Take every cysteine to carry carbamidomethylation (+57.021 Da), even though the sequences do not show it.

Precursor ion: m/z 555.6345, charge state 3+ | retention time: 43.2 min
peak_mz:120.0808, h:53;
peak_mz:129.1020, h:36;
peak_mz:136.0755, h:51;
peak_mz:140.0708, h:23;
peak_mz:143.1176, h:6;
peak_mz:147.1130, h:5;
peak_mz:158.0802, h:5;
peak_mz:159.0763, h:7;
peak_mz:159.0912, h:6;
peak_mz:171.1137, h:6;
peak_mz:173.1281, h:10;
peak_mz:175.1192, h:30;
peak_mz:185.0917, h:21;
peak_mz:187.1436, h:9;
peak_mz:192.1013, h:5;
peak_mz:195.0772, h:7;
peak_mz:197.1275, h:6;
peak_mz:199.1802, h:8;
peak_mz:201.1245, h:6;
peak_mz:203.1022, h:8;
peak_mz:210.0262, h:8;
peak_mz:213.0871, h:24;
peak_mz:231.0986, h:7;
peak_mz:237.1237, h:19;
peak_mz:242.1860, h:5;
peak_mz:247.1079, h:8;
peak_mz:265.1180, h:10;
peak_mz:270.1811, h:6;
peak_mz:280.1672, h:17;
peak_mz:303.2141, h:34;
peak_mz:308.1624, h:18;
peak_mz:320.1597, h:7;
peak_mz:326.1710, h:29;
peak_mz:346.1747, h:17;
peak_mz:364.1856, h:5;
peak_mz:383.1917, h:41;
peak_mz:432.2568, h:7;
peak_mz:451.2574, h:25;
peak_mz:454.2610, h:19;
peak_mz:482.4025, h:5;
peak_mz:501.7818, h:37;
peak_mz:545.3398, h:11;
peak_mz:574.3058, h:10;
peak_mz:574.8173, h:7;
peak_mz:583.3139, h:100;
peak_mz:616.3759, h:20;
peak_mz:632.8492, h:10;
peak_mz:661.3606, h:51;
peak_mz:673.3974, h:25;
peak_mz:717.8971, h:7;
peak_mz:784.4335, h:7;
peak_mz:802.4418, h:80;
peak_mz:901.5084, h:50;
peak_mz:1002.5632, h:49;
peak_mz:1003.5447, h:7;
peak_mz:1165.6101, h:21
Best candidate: ETLGVYTVEQLEKR - 99%
Modifications: none
Elemental formula: C73H121N19O25
Precursor mass error: +2.1 ppm
Matched intensity: 73%
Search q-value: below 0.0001
Protein match: NADH dehydrogenase (RAM_42040, A0A9R0UDH5)
Residues: 224-237
Measured neutral mass: 1663.882 Da
Order not fixed by the main ion series: E1-T2
Marked peaks: imm Y = 136.0755, int LG-28 = 143.1176, int LG = 171.1137, int TV-28 = 173.1281, y1 = 175.1192, int TV = 201.1245, a2 = 203.1022, b2-18 = 213.0871, b2 = 231.0986, int YT-28 = 237.1237, int YT-18 = 247.1079, int YT = 265.1180, int LGV = 270.1811, y2 = 303.2141, int GVY = 320.1597, b3-18 = 326.1710, int VYT-18 = 346.1747, int VYT = 364.1856, b4-18 = 383.1917, y3 = 432.2568, y7(2+) = 451.2574, y8(2+) = 501.7818, y4 = 545.3398, y9-18(2+) = 574.3058, y9(2+) = 583.3139, y10(2+) = 632.8492, y11(2+) = 661.3606, y5 = 673.3974, y12(2+) = 717.8971, y6-18 = 784.4335, y6 = 802.4418, y7 = 901.5084, y8 = 1002.5632, y9 = 1165.6101

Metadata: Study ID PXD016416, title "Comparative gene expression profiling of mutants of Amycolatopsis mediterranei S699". Origin (species): Amycolatopsis mediterranei S699. Sample conditions: material: cells. Peptides were generated by digestion with trypsin. Note that the instrument was Q Exactive.